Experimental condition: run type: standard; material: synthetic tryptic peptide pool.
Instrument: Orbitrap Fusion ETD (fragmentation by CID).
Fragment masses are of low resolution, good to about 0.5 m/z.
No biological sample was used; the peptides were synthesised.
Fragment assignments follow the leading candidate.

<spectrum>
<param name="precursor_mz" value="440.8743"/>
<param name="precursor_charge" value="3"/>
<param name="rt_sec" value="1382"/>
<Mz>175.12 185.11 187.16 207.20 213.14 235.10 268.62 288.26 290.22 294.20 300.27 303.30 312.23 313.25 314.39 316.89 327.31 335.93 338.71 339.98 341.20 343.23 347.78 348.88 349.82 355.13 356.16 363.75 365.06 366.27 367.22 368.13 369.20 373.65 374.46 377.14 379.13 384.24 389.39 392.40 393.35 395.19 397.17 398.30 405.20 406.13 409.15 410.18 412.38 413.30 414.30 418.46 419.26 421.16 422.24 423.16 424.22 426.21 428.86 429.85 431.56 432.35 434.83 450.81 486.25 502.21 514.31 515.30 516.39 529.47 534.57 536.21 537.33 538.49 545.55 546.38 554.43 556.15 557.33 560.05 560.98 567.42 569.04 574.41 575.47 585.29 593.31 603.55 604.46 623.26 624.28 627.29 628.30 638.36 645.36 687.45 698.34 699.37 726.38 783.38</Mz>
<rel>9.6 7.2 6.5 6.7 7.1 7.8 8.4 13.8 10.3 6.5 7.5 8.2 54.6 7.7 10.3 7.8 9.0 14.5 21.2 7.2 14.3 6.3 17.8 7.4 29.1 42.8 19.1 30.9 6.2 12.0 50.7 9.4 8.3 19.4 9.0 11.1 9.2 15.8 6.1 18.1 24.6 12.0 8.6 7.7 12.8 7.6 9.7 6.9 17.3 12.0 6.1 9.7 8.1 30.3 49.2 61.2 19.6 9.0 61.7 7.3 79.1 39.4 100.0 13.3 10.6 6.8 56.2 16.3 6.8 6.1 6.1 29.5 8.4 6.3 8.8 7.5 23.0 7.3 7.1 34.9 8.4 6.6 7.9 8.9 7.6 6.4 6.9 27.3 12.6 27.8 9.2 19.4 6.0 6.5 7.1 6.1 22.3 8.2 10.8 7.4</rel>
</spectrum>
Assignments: y1 +R at 175.12 | y2 +D at 290.22 | y3 +M at 421.16 | y4 +D at 536.21 | y5 +S at 623.26 | y5^2 at 312.23 | y6^2 +A at 347.78 | b2 +AL at 185.11 | b6 at 627.29 | b6^2 at 314.39 | b7 +A at 698.34 | b7^2 at 349.82 | b8^2 +S at 393.35 | b9^2 +D at 450.81 | a3 at 294.20 | precursor-H2O^3 at 434.83 | y4 iso1 at 537.33 | y5 iso1 at 624.28 | b6 iso1 at 628.30 | b7 iso1 at 699.37
Putative IDs:
1. ALHYAAASDMDR | high
Molecular formula: C55H85N17O19S; Calculated monoisotopic mass: 1319.5928 Da; Error: +6.2 ppm; Explained intensity: 27%; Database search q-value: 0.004; Neutral mass: 1319.601 Da